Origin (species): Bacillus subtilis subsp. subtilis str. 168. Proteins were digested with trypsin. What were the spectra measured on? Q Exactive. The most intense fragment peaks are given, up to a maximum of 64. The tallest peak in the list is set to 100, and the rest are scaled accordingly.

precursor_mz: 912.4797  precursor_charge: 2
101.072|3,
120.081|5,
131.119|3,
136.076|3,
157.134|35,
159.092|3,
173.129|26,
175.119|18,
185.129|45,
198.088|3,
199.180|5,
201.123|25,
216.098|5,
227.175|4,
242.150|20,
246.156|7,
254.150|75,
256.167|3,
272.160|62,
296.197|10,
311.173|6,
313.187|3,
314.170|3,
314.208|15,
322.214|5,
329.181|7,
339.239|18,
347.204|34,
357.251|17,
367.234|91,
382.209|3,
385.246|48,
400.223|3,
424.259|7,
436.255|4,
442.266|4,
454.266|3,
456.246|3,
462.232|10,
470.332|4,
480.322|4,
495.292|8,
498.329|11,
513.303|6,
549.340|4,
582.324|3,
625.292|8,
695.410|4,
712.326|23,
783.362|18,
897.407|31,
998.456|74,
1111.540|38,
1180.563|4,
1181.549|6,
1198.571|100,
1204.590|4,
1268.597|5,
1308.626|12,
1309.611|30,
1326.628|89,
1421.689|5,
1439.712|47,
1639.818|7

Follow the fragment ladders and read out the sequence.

The neutral mass is 1822.945 Da for the 2+ precursor at m/z 912.4797.

y-ion ladder, read starting at the C-terminus, from H2O plus a proton (19.018):
y1 175.119: +156.101 = R
y2 246.156: +71.037 = A
y3 347.204: +101.048 = T
y4 462.232: +115.028 = D
y5 625.292: +163.060 = Y
y6 712.326: +87.034 = S
y7 783.362: +71.036 = A
y8 897.407: +114.045 = N
y9 998.456: +101.049 = T
y10 1111.540: +113.084 = L/I
y11 1198.571: +87.031 = S
y12 1326.628: +128.057 = Q
y13 1439.712: +113.084 = L/I
y15 1639.818: +200.106 = maybe L/I + S, or T + V; order not shown
From the last y ion to the intact peptide (MH+): 184.13 = maybe A + L/I; order not shown

b ions read from the N-terminal end; the starting point is a proton (1.007):
b2 185.129: +184.122 = maybe A + L/I; order not shown
b3 272.160: +87.031 = S
b4 385.246: +113.086 = L/I
b5 498.329: +113.083 = L/I

So far the sequence reads (184.122 Da)SLLQSLTNASYDTAR, with masses in place of the unread parts. Leu and Ile weigh the same, so both are written L.

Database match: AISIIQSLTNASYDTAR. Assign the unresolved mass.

184.122: AI, 184.121 by calculation
Its calculated mass is 1822.942 Da, and the precursor gives 1822.945.

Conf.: almost certain, 99%
Peak identities: Q immonium = 101.072, Y immonium = 136.076, a2 = 157.134, internal-IS-CO = 173.129, y1 = 175.119, b2 = 185.129, internal-QS-H2O = 198.088, internal-II-CO = 199.180, internal-IS = 201.123, internal-QS = 216.098, internal-II = 227.175, internal-IQ = 242.150, y2 = 246.156, b3-H2O = 254.150, b3 = 272.160, internal-ISI-H2O = 296.197, internal-IQS-H2O = 311.173, internal-ISI = 314.208, internal-IQS = 329.181, y3 = 347.204, a4 = 357.251, b4-H2O = 367.234, b4 = 385.246, internal-LTNA = 400.223, internal-SIIQ = 442.266, y4 = 462.232, a5 = 470.332, b5-H2O = 480.322, b5 = 498.329, y5 = 625.292, b7-H2O = 695.410, y6 = 712.326, y7 = 783.362, y8 = 897.407, y9 = 998.456, y10 = 1111.540, y11-H2O = 1180.563, y11-NH3 = 1181.549, y11 = 1198.571, y12-H2O = 1308.626, y12-NH3 = 1309.611, y12 = 1326.628, y13 = 1439.712, y15 = 1639.818